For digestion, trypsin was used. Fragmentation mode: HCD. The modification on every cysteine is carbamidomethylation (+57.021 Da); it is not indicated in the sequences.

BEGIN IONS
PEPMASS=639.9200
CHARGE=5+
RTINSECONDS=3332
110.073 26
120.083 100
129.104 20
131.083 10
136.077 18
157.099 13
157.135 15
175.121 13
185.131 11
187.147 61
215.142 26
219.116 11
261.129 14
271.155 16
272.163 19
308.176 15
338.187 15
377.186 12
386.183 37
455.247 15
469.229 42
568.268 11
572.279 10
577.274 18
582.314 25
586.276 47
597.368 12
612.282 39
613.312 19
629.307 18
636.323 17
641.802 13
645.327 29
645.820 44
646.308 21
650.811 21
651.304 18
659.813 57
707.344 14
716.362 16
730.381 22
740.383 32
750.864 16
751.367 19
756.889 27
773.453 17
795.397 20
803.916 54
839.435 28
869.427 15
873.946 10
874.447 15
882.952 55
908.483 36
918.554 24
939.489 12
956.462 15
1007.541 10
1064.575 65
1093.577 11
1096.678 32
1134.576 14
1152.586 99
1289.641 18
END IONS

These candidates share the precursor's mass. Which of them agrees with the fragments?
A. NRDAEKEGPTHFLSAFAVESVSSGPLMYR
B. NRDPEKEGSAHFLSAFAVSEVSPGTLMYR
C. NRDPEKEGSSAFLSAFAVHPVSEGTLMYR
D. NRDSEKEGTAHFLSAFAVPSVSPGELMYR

NRDPEKEGSSAFLSAFAVHPVSEGTLMYR, option C.

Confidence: secure, 99%
Matched peaks: 120.083 imm. F, 1152.586 y10, 187.147 internal TL-28, 659.813 b12^2, 882.952 y16^2, 803.916 y14^2, 586.276 b11^2, 469.229 y3, 612.282 b5, 386.183 b3, 740.383 b6, 645.327 y11^2, 839.435 y15^2, 110.073 imm. H, 215.142 internal TL, 582.314 y4, 730.381 y13^2, 650.811 b12-18^2, 795.397 b15^2, 272.163 internal LSA, 751.367 b14-18^2 M+1, 651.304 b12-17^2, 577.274 b11-18^2, 136.077 imm. Y, 1289.641 y11, 636.323 b18^3, 716.362 b13^2, 271.155 b2, 750.864 b14-18^2, 874.447 y16-18^2 M+1, 338.187 y2, 455.247 internal FAVH, 956.462 y8, 308.176 internal AVH, 869.427 b7, 707.344 b13-18^2, 1134.576 y10-18, 175.121 y1, 377.186 internal SAFA, 939.489 y17^2, 219.116 internal AF, 873.946 y16-18^2